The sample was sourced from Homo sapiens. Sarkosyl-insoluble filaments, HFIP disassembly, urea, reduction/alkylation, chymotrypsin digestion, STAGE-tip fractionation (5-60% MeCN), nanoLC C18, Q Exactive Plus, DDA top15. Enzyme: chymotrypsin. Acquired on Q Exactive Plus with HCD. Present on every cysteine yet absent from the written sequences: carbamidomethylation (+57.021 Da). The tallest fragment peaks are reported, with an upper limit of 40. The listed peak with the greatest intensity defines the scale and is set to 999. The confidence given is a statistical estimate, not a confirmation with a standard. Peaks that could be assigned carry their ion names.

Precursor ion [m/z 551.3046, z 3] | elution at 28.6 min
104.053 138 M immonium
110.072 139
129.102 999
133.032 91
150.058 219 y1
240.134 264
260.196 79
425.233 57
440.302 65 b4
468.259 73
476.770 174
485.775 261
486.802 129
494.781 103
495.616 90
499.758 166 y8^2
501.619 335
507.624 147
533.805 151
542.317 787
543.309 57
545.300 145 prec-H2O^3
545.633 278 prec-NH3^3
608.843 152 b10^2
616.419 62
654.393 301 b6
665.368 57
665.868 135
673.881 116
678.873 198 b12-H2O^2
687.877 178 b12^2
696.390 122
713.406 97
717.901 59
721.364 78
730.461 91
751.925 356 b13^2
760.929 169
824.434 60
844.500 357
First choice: ARVIVDKYRDGTKM
Confidence in the match: good
PTMs: none | Formula: C71H122N22O21S | Monoisotopic mass: 1650.8876 Da | Matched intensity: 29% | Bond coverage: 5 of 13 | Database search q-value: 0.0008 | Protein's organism: Homo sapiens | Observed mass: 1650.892 Da | Cleavage: one end was not made by the enzyme | Stretches of unproven order: A1-I4, V5-D6, K7-D10, G11-T12